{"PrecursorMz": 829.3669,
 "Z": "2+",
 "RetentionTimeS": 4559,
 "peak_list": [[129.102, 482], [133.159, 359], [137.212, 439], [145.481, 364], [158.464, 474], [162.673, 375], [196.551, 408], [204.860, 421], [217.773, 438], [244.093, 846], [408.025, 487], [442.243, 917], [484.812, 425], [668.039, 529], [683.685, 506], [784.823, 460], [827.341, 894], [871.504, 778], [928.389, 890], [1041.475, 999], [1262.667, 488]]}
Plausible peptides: {"EMNEILTYEGDDTK": 0.60}
Measured neutral mass: 1656.719 Da
What each peak is: 1041.48 is y(9); 827.34 is y(7); 928.39 is y(8); 129.10 is y(1)-H2O

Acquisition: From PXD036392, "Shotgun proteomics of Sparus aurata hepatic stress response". Organism of origin: Sparus aurata. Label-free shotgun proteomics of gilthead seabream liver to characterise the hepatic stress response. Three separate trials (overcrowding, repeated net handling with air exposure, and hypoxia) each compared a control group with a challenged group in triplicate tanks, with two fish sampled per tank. Recorded for this sample: material: liver; trial: net handling; time: 45 days. Digestion was done with trypsin. Instrument of acquisition: Q Exactive.